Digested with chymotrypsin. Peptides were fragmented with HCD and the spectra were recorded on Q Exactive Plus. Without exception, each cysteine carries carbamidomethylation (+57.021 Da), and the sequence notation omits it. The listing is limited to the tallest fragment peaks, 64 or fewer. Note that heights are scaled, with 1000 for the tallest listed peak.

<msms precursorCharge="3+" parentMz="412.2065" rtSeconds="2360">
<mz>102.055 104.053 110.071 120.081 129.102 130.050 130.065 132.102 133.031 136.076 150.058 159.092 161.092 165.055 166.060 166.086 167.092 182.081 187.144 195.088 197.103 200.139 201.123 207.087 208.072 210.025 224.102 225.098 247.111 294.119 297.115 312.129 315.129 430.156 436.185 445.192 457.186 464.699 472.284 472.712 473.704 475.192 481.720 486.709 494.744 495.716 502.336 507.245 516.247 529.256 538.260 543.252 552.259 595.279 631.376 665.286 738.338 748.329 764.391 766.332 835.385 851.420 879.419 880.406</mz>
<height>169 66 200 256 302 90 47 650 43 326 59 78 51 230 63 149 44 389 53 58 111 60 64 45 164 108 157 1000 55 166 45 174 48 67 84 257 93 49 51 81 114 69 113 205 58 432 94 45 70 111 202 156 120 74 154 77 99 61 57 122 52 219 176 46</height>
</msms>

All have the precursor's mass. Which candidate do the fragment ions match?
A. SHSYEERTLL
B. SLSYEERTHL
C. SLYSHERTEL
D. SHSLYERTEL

Selected: A, SHSYEERTLL. Matching b and y ions: 9 for A, 3 for B, 3 for C and 4 for D.

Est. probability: 99%
Fragment annotation: y1 at 132.102; y4 at 502.336; y5 at 631.376; b2 at 225.098; b3 at 312.129; b4 at 475.192; b7++ at 445.192; b8++ at 495.716; b9++ at 552.259; b2-H2O at 207.087; b3-H2O at 294.119; b4-H2O at 457.186; b7-H2O++ at 436.185; b8-H2O++ at 486.709; b9-H2O++ at 543.252; a2 at 197.103; imm(E) at 102.055; imm(H) at 110.071; imm(Y) at 136.076